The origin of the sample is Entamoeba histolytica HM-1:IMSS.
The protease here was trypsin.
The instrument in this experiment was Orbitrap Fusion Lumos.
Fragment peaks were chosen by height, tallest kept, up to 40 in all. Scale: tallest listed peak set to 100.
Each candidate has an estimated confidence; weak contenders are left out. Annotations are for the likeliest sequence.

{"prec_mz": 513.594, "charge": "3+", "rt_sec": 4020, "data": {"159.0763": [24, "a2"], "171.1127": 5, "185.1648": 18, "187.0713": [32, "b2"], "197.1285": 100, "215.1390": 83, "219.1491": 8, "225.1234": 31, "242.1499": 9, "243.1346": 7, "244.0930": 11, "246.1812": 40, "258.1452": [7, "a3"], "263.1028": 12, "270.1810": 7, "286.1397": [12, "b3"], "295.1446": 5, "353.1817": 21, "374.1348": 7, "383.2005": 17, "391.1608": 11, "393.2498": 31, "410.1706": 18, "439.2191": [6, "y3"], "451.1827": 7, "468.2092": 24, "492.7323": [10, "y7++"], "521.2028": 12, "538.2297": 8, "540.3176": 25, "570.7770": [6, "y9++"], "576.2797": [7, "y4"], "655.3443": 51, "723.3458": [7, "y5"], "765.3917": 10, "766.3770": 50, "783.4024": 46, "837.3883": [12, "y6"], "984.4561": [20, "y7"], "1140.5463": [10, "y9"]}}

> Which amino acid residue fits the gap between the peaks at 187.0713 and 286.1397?
Between the peaks lies a gap of 99.0684, matching valine (V), for which the residue mass is 99.0684.

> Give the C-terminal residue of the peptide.
It is lysine (K).

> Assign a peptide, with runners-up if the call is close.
{"GEVIGVFNFHYEK": 0.99}
Probable second peptide in the scan: ELQDFFVK, 2+, precursor 513.27. Ions: 243.1346 -> b2; 246.1812 -> y2; 393.2498 -> y3; 540.3176 -> y4; 655.3443 -> y5; 783.4024 -> y6